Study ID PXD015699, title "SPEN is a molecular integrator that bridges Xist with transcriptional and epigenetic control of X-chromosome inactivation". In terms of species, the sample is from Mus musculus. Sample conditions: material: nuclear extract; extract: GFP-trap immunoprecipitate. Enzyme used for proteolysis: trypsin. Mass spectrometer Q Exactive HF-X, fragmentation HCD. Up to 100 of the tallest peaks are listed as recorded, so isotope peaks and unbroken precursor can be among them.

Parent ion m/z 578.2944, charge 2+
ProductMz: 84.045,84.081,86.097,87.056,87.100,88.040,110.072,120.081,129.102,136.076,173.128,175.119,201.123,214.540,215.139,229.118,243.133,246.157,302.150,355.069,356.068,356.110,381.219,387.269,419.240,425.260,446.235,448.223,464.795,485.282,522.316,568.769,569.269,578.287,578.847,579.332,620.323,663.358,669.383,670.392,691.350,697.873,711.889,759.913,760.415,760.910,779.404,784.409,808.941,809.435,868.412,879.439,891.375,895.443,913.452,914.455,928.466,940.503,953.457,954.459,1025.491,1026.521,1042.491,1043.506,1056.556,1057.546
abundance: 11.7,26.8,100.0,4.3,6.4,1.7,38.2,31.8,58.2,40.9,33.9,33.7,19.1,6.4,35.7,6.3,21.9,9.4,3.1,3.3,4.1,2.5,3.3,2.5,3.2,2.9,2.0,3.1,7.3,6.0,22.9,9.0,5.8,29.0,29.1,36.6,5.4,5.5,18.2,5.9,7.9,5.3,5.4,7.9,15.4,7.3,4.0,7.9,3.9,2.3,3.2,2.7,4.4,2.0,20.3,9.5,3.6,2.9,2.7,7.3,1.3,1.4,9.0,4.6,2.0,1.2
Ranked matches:
1) IEEDFPHIR: confident
Modified residues: none
Molecular formula: C52H78N14O16
Theoretical neutral mass: 1154.5720 Da
Explained intensity: 45%
Bond coverage: 7 of 8
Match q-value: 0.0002
Protein match: Sister chromatid cohesion protein PDS5 homolog B (Pds5b, Q4VA53)
Position in protein: 699-707
Species: Mus musculus
Peak annotations: 175.119 (y1) | 425.260 (y3) | 522.316 (y4) | 669.383 (y5) | 784.409 (y6) | 913.452 (y7) | 1042.491 (y8) | 243.133 (b2) | 895.443 (y7-H2O) | 448.223 (y7-H2O++) | 215.139 (a2) | 84.045 (imm(E-H2O)) | 86.097 (imm(L/I)) | 88.040 (imm(D)) | 110.072 (imm(H)) | 120.081 (imm(F)) | 87.100 (imm(L/I) 13C) | 670.392 (y5 13C) | 914.455 (y7 13C)